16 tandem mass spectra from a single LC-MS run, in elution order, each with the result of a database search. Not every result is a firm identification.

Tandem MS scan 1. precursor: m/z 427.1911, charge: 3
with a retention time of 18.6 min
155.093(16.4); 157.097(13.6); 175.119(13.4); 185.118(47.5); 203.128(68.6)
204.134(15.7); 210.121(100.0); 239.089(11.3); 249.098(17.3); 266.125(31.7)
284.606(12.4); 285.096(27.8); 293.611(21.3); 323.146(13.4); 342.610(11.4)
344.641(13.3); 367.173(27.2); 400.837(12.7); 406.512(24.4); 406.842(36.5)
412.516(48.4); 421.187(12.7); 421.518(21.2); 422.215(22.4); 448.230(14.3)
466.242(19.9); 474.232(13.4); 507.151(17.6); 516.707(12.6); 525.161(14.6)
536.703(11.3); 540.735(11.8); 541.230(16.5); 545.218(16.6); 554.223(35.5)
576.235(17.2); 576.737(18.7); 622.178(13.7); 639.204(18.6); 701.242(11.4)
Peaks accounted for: 204.13 y2, 249.10 b2-17, 266.13 b2, 284.61 y5-18^2, 285.10 y5-17^2, 293.61 y5^2, 342.61 y6-17^2, 367.17 b3, 421.19 p-18^3, 421.52 p-17^3, 448.23 b4-18, 466.24 b4, 701.24 y6
First choice: HQTVLDNTEGK + a calcium ion in place of two protons (+37.947 Da) (site open) - highly likely, 90%

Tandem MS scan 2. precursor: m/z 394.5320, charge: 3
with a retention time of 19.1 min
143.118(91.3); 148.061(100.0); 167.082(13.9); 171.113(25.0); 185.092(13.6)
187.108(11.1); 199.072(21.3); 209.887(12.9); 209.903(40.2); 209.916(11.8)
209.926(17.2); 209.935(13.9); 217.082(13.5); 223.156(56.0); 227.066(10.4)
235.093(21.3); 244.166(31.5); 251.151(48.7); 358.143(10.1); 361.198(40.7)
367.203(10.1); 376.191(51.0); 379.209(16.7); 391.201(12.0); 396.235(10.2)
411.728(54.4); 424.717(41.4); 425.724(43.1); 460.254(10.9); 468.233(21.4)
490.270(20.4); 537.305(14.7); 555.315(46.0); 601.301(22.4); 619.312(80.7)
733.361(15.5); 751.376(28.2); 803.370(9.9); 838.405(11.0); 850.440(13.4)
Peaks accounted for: 148.06 y1, 167.08 internal PS-18, 185.09 internal PS, 217.08 y2-18, 223.16 a2, 235.09 y2, 251.15 b2, 361.20 b3-18, 376.19 b6^2, 379.21 b3, 425.72 b7^2, 733.36 b6-18, 751.38 b6, 850.44 b7
First choice: HIQKEDVPSE - almost certain, 99%

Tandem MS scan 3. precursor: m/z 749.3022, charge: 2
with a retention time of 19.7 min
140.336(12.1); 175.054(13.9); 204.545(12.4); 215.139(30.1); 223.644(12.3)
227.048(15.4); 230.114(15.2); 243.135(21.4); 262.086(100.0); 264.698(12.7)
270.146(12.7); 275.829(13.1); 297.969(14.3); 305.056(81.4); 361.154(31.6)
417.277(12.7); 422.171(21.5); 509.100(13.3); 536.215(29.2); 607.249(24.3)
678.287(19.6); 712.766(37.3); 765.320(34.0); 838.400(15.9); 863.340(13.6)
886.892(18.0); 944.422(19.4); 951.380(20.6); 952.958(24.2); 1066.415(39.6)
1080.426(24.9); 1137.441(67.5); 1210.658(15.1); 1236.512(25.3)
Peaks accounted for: 230.11 internal SAA, 262.09 b2, 361.15 b3, 422.17 y3, 536.22 y4, 607.25 y5, 678.29 y6, 765.32 y7, 951.38 y8, 1066.42 y9, 1137.44 y10, 1236.51 y11
First choice: TC(+57.02)VADE(+57.02)SAANC(+57.02)DK - more likely than not, 70%

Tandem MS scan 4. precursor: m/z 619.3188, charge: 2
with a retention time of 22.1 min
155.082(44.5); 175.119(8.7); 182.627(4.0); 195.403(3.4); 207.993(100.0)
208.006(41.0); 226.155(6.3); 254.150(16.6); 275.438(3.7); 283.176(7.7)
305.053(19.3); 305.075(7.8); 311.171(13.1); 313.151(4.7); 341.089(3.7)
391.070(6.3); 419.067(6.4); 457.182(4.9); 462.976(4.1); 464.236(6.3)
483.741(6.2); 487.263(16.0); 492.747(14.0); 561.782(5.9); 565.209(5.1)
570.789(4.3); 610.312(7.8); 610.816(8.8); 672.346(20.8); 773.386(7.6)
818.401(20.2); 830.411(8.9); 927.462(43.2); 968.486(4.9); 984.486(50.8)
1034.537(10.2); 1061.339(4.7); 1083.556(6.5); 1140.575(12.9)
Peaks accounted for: 155.08 b2, 175.12 y1, 226.16 a3, 254.15 b3, 283.18 a4, 311.17 b4, 313.15 internal PTN, 464.24 y9^2, 483.74 y10-18^2, 487.26 y4, 492.75 y10^2, 561.78 y12-18^2, 570.79 y12^2, 610.31 p-18^2, 610.82 p-18^2 isotope, 672.35 y6, 773.39 y7, 830.41 y8, 927.46 y9, 984.49 y10, 1083.56 y11, 1140.58 y12
First choice: PGVGPGTGQPTNR - almost certain, 99%

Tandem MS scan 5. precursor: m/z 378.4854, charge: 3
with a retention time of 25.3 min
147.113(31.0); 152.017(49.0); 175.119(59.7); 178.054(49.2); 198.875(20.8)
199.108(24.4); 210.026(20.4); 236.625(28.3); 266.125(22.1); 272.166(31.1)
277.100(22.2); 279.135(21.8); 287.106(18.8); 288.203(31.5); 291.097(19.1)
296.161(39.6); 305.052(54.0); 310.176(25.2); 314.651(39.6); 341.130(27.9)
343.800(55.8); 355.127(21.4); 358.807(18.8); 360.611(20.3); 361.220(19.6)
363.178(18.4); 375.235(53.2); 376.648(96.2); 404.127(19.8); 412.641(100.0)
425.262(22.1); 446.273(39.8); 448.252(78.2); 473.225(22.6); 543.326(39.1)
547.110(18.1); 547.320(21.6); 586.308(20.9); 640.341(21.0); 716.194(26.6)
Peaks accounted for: -
First choice: no peptide assigned

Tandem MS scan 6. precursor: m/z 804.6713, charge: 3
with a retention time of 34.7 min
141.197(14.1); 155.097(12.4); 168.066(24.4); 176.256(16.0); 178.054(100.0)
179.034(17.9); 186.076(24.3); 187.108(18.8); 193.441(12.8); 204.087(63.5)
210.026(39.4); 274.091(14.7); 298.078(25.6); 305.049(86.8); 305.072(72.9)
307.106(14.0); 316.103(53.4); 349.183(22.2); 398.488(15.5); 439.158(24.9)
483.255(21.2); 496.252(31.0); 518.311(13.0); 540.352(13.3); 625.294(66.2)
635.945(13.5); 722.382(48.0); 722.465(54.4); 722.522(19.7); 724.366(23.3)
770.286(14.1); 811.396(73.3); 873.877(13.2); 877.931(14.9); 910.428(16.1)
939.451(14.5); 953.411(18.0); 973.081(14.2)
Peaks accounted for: 349.18 y3, 439.16 b4, 496.25 y4, 625.29 y5, 724.37 y6, 811.40 y7, 939.45 y8
First choice: GDHEPTSTQDSDDSQSVEFSSR isolated at M+1 - highly likely, 90%

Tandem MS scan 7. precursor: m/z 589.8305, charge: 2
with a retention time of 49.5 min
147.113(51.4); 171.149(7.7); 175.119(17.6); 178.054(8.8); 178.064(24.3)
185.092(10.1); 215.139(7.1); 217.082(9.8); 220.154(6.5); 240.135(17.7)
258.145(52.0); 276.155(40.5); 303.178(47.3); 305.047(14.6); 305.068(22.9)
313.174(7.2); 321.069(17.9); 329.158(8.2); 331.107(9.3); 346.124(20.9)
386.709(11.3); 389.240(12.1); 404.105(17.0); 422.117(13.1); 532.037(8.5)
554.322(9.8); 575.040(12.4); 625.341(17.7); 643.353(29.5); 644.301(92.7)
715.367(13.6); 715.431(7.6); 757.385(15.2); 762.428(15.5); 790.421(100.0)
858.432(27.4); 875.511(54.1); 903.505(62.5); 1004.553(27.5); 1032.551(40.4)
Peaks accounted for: 147.11 y1, 215.14 internal LT, 258.15 y2-18, 276.16 y2, 313.17 b5-18^2, 386.71 b6-18^2, 389.24 y3, 625.34 b5-18, 643.35 b5, 762.43 a6, 790.42 b6, 875.51 a7, 903.51 b7, 1004.55 a8, 1032.55 b8
First choice: (+57.02)-RQLTSFIEK - about even, 55%

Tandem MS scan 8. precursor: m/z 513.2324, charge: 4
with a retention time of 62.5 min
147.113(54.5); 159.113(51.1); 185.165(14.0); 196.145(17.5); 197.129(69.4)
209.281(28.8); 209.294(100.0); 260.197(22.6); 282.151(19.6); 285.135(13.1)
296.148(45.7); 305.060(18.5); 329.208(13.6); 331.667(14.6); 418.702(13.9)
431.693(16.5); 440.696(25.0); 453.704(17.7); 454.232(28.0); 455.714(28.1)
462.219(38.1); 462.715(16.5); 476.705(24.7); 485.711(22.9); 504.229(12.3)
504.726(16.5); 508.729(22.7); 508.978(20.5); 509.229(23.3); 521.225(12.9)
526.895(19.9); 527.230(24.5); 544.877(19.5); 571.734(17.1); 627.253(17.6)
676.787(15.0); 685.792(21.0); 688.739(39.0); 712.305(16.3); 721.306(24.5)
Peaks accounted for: 147.11 y1, 260.20 y2, 285.14 internal FH, 296.15 b5-18^2, 329.21 y5^2, 331.67 b6-18^2, 454.23 b4-18, 476.71 y7-18^2, 485.71 y7^2, 508.73 p-18^4, 508.98 p-17^4, 509.23 p-17^4 isotope, 526.90 y13^3, 527.23 y13^3 isotope, 571.73 y9^2, 627.25 y10-18^2, 676.79 y11-18^2, 685.79 y11^2, 688.74 b12-17^2, 712.31 y12-18^2, 721.31 y12^2
First choice: QLTEHAVEGDC(+57.02)DFHILK plus a calcium ion in place of two protons (+37.947 Da), site not determined - highly likely, 90%

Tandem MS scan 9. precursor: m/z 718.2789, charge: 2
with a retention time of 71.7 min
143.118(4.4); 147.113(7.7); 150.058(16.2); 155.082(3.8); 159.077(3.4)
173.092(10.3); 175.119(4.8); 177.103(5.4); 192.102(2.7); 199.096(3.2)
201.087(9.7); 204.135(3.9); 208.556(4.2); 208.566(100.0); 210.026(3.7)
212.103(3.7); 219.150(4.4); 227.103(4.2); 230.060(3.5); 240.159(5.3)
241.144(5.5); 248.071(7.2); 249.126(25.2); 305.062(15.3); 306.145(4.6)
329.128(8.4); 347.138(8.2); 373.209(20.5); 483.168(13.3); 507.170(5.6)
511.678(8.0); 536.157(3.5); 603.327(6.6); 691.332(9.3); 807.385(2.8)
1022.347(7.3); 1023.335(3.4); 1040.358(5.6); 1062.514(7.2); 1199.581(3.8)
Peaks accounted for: 150.06 y1, 230.06 b2-18, 248.07 b2, 249.13 y2, 306.15 internal TGF, 329.13 b3-18, 347.14 b3, 507.17 b4, 536.16 internal C(+57.02)SC(+57.02)Q, 1022.35 b9-18, 1023.34 b9-17, 1040.36 b9
First choice: C(+57.02)SVC(+57.02)SC(+57.02)QTGFVM - almost certain, 99%

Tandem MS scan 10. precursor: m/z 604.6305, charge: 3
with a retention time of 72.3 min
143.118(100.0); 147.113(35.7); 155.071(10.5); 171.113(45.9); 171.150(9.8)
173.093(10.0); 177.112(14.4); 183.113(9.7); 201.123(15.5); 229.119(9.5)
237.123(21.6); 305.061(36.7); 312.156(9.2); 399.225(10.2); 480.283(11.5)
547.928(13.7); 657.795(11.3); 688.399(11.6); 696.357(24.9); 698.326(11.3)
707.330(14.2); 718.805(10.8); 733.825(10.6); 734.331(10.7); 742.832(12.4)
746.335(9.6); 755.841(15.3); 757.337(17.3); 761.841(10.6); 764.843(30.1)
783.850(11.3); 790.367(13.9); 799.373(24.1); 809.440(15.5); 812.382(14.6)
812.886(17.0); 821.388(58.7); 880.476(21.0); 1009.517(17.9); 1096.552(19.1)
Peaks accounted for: 143.12 a2, 147.11 y1, 171.11 b2, 173.09 internal AT, 201.12 internal LD-28, 229.12 internal LD, 399.23 b4, 480.28 b5-18, 547.93 y17^3, 657.80 y14^2, 688.40 y8, 698.33 y15-18^2, 707.33 y15^2, 755.84 y16-18^2, 764.84 y16^2, 812.38 y17-18^2, 812.89 y17-18^2 isotope, 821.39 y17^2
First choice: AVLDVAETGTEAAAATGVK and a calcium ion in place of two protons (+37.947 Da), position not fixed by the fragments - about even, 40%

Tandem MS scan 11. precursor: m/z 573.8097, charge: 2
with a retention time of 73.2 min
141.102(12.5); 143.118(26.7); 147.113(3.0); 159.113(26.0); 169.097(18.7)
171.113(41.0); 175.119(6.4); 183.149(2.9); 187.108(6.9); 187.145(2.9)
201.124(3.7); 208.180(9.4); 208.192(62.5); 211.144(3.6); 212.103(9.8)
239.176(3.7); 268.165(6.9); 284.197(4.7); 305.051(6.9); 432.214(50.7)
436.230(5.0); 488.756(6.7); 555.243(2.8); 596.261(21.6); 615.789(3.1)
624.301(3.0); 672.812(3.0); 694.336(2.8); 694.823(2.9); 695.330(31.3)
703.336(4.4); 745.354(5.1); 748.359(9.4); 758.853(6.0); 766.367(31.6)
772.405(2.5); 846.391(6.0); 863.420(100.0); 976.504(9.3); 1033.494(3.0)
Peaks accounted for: 141.10 internal PA-28, 143.12 a2, 169.10 internal PA, 171.11 b2, 175.12 y1, 183.15 internal LP-28, 211.14 internal LP, 268.17 internal PAV, 284.20 b3, 432.21 y7^2, 436.23 y3, 488.76 y8^2, 596.26 y4, 695.33 y5, 766.37 y6, 846.39 y7-17, 863.42 y7, 976.50 y8
First choice: AVLPAVC(+57.02)FNR - almost certain, 99%

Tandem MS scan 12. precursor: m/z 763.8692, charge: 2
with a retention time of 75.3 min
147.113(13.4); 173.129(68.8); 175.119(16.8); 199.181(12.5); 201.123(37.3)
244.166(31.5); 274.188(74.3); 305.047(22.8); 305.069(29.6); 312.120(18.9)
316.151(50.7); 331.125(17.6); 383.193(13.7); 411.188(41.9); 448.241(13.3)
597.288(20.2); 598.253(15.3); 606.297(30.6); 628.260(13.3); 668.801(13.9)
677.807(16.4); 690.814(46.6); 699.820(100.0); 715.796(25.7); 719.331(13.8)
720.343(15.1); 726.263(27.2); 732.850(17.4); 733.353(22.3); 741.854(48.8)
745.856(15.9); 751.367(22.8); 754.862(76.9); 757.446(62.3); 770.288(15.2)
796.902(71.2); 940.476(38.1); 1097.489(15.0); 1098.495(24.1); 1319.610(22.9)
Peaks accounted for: 147.11 y1, 173.13 a2, 201.12 b2, 316.15 b3, 448.24 y4, 597.29 y11-18^2, 606.30 y11^2, 720.34 y13^2, 754.86 p-18^2, 757.45 y7, 770.29 b7, 1098.50 y10
First choice: SLDLSTDPVLATEK, carrying a calcium ion in place of two protons (+37.947 Da) at an undetermined site - highly likely, 90%

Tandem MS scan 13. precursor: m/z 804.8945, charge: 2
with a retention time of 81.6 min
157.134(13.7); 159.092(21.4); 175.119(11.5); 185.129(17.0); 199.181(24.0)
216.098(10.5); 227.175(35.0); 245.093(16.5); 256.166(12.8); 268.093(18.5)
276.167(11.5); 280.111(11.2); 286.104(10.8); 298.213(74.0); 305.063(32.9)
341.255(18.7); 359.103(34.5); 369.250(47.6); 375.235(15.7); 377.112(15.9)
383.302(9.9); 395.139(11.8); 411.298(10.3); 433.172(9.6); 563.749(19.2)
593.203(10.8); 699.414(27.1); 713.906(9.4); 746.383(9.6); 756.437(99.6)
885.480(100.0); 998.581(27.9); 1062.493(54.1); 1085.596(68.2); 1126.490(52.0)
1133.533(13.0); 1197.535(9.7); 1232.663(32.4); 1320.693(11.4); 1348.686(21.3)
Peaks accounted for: 175.12 y1, 276.17 y2, 359.10 b3-18, 375.24 y3, 377.11 b3, 395.14 internal C(+57.02)FS, 593.20 b5-18, 699.41 y6, 756.44 y7, 885.48 y8, 1085.60 y10, 1232.66 y11
First choice: DTC(+57.02)FSLEGPNLVTR - more likely than not, 75%

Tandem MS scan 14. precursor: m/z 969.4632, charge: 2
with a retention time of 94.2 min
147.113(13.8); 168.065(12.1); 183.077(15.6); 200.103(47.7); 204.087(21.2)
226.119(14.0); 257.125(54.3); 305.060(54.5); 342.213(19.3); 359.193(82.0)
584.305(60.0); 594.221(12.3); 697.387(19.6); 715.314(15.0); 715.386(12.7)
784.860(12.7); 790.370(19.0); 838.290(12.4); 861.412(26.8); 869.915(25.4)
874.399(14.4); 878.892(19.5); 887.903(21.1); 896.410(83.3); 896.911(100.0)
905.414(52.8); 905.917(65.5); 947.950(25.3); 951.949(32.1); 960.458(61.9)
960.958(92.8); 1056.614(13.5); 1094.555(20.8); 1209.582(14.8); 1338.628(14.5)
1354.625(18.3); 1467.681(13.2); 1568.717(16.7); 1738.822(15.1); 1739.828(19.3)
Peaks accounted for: 147.11 y1, 183.08 b2-17, 200.10 b2, 226.12 internal PQ, 257.13 b3, 359.19 y3, 584.31 y5, 697.39 y6, 784.86 y13^2, 869.92 y15^2, 960.46 p-18^2, 960.96 p-17^2, 1056.61 y9, 1209.58 y10, 1338.63 y11, 1354.63 b12, 1467.68 y12, 1568.72 y13, 1738.82 y15, 1739.83 y15 isotope
First choice: AQGLTEEDIVFLPQPDK plus a calcium ion in place of two protons (+37.947 Da), site not determined - highly likely, 90%

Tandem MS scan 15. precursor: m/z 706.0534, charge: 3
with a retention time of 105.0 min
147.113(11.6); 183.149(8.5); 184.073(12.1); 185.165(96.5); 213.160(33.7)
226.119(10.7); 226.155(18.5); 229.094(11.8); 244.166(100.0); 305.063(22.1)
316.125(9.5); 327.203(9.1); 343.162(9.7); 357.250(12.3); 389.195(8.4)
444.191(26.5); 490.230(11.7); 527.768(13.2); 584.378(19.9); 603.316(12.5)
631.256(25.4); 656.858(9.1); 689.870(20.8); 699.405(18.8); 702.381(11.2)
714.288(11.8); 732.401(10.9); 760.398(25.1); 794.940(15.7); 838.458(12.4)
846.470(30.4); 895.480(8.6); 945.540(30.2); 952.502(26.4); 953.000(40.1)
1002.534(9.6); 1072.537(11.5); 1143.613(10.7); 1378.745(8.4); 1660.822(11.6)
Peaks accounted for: -
First choice: no confident match

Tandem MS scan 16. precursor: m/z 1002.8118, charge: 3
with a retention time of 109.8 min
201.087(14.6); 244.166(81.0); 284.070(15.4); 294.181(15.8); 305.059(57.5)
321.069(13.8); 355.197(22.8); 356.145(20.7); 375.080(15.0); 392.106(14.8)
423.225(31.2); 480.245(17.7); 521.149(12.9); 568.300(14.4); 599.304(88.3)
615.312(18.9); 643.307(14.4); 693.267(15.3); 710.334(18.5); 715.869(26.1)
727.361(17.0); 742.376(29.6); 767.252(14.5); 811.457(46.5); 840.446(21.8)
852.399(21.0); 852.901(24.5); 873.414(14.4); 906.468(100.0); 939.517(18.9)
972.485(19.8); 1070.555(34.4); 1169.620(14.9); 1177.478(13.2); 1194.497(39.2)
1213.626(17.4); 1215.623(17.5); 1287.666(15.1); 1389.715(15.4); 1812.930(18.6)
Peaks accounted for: 201.09 internal EA, 244.17 y2, 294.18 internal VPP, 355.20 y3-18, 356.15 internal PEE, 423.23 internal EVPP, 480.25 internal PPVEG, 599.30 y5, 643.31 internal PPVEGY, 693.27 b6, 710.33 y6-17, 727.36 y6, 840.45 y7, 906.47 y16^2, 939.52 y8, 1070.56 y9, 1169.62 y10, 1194.50 b10, 1389.72 y12
First choice: C(+57.02)FNEAAC(+57.02)IEVPPVEGYVMVLQPEEPK isolated at M+1 - highly likely, 90%

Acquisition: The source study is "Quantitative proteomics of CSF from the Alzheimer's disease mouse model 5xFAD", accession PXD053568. Sample species: Mus musculus. The study tests how amyloid pathology in the 5xFAD Alzheimer's disease mouse model changes the cerebrospinal fluid proteome, using an improved CSF collection method. CSF from 7-month-old 5xFAD mice and wild-type littermates (n = 5 each) was analysed by label-free LC-MS/MS with both data-dependent and data-independent acquisition. 5 µL CSF digested with LysC/trypsin in ammonium bicarbonate with deoxycholate, reduced and alkylated, STAGE-tip C18 desalting; EASY-nLC 1000, 120 min gradient, Q Exactive HF, DDA and DIA; label-free quantification. Experimental condition: material: cerebrospinal fluid. The sample was digested using trypsin. Instrument: Q Exactive HF; fragmentation: HCD.